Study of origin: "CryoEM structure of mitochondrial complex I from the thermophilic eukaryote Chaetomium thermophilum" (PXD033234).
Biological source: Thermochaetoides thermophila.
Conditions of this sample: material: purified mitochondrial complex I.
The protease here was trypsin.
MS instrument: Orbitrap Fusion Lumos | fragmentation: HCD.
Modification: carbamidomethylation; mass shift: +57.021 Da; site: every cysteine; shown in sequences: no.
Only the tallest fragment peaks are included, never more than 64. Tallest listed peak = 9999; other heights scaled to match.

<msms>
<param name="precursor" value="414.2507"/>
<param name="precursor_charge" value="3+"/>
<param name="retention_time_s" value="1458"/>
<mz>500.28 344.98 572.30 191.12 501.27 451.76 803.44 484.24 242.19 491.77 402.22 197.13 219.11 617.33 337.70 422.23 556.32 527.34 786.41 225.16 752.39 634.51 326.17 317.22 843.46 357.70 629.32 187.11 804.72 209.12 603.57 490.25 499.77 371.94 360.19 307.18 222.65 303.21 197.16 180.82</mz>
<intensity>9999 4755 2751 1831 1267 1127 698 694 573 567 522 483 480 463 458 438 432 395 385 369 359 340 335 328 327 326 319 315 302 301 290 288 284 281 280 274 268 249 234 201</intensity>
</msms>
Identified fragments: {"y3++": 222.65, "y5++": 337.70, "y6": 803.44, "y6++": 402.22, "y7++": 451.76, "y8++": 500.28, "b2": 242.19, "y4-NH3": 556.32, "y6-NH3": 786.41, "y8-NH3++": 491.77, "b2-NH3": 225.16, "int(PV)": 197.13, "int(PVE)": 326.17}
Rank 1: LKPVETELRR
Posterior probability: 0.99
Lower-ranked matches: nothing close
PTMs: none
Formula: C54H97N17O16
Theoretical neutral mass: 1239.7299 Da
Share of listed intensity explained: 47%
Bonds covered: 5 of 9
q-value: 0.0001
Protein: GOLD domain-containing protein (CTHT_0051870, G0SDI1)
Protein positions: 145-154
Taxon: Chaetomium thermophilum
Neutral mass: 1239.730 Da
Residues whose order the peaks leave open: L1-K2, T6-E7, L8-R10